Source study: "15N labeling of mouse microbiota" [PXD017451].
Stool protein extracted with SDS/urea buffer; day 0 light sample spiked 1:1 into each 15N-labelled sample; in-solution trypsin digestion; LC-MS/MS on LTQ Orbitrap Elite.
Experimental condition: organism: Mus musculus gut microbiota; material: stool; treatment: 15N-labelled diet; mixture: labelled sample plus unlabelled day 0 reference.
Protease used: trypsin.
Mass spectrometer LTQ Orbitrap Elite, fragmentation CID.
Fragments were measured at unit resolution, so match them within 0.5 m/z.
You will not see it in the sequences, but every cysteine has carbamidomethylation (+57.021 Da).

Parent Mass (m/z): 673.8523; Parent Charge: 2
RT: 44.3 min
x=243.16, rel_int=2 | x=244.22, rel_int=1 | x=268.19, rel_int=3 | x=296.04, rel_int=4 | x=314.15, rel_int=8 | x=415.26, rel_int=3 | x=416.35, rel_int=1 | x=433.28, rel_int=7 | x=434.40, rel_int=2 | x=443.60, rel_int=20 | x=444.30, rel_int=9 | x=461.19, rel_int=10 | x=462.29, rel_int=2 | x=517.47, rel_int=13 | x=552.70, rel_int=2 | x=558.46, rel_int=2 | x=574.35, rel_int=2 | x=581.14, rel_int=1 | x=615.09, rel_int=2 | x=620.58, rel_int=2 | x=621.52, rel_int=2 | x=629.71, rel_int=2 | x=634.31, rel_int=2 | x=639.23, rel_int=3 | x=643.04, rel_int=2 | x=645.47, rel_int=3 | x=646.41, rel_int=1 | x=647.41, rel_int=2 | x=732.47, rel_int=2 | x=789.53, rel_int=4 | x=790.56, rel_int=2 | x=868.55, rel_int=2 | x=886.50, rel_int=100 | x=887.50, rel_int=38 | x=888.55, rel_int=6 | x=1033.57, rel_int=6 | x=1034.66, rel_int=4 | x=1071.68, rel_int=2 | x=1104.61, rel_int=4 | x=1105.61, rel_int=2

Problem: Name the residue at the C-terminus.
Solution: K (lysine).

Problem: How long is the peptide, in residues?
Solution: Its length is 13 residues.

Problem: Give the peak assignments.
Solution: 574.35 y5+, 645.47 y6+ +A, 789.53 y8+ +GS, 886.50 y9+ +P, 443.60 y9++, 1033.57 y10+ +F, 517.47 y10++, 1104.61 y11+ +A, 243.16 b2+ +EL, 314.15 b3+ +A, 461.19 b4+ +F, 433.28 a4+, 462.29 b4+ isotope, 646.41 y6+ isotope, 790.56 y8+ isotope, 887.50 y9+ isotope, 1034.66 y10+ isotope, 1105.61 y11+ isotope

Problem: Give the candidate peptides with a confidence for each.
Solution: ELAFPGSAQAVEK
Conf.: confident

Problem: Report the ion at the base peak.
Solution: m/z 886.50 is labelled y9+, which refers to the last 9 residues (PGSAQAVEK), charge 1+.

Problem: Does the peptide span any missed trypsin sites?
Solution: No, none.

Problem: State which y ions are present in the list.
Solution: y5, y6, y8, y9, y10 and y11.